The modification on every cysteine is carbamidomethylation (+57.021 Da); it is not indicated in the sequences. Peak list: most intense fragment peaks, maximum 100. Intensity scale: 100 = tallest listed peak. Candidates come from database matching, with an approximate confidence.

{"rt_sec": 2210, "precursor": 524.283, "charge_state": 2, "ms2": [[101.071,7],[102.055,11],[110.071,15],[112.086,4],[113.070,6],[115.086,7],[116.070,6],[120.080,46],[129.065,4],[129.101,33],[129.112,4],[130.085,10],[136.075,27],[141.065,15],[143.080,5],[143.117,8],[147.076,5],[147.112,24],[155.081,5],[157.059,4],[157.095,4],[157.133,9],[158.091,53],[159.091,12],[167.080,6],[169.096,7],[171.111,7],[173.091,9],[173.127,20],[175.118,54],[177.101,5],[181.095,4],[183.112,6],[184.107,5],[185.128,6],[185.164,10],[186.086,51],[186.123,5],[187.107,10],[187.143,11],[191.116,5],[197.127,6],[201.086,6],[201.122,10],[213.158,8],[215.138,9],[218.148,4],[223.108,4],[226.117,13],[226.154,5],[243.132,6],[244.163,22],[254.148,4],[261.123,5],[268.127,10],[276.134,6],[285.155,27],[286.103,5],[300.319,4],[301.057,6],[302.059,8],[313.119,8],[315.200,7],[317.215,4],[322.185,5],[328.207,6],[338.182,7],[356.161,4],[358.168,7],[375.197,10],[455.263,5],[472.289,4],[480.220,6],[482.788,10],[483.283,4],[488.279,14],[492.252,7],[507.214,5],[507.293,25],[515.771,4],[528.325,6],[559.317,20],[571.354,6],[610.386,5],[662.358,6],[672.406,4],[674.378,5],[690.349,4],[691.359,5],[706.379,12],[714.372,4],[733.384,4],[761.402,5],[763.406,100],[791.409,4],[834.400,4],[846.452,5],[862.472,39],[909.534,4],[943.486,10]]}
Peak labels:
102.055  imm(E)
112.086  imm(R-NH3)
120.080  imm(F)
129.101  internal VG-CO
129.112  imm(R)
143.117  internal AV-CO
157.095  internal VG
157.133  internal AI-CO
158.091  a2
171.111  internal AV
173.091  internal AE-CO
175.118  y1
185.128  internal AI
186.086  b2
201.086  internal AE
268.127  b3-NH3
276.134  internal GFA
285.155  b3
358.168  y3-NH3
375.197  y3
488.279  y4
515.771  prec-NH3^2
559.317  y5
706.379  y6
763.406  y7
862.472  y8
ID: NAVGFAIAER
Assignment confidence: 99%
Chemical formula: C46H74N14O14 | Theoretical neutral mass: 1046.5509 Da | Share of listed intensity explained: 50% | Neutral mass: 1046.551 Da

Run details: Protease for the digest: trypsin. Analysis was carried out on Q Exactive HF-X.